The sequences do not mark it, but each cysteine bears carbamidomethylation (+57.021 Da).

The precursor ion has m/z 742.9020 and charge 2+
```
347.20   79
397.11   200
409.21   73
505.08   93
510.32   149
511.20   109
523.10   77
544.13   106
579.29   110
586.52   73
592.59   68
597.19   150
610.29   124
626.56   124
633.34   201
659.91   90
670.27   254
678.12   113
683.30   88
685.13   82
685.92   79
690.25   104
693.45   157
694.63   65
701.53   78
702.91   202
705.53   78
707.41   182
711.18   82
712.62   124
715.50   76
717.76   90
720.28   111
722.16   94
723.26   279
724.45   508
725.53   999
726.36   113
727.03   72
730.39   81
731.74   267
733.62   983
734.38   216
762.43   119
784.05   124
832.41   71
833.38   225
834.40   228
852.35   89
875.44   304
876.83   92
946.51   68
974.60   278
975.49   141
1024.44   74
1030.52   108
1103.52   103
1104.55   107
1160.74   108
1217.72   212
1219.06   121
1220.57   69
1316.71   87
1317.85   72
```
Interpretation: APVGGEVIEVNSSVK - 99%
Mods: none | Calculated monoisotopic mass: 1483.7882 Da | Error: +0.8 ppm | Matched intensity: 35% | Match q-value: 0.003 | Protein: Glycine cleavage system H protein (KP509_26G032600, A0A8T2RLT7) | Position in protein: 148-162 | Order taken from the database: V10-K15
Peak identities: b6 = 511.20, b7 = 610.29, y6 = 633.34, y14 2+ = 707.41, b8 = 723.26, prec-H2O 2+ = 733.62, y7 = 762.43, b9-H2O = 834.40, b9 = 852.35, y8 = 875.44, y9 = 974.60, y9 M+1 = 975.49, y10 = 1103.52, y11 = 1160.74, y12 = 1217.72, y13 = 1316.71, y13 M+1 = 1317.85

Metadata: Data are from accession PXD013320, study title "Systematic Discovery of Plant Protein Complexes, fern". Sample from Ceratopteris richardii. Frozen fronds powdered, extracted in Tris/NaCl/NP40 buffer, fractionated by SEC (BioSep SEC-s4000), SP3 bead digestion with trypsin, C18 desalting, Orbitrap Fusion data-dependent CID, 75 min gradient. Sample details: run type: fraction series; material: frond extract; extract: native extract, size exclusion chromatography. Peptides were produced with trypsin as the protease. Tandem mass spectra were obtained on Orbitrap Fusion. Fragments were measured at unit resolution, so match them within 0.5 m/z.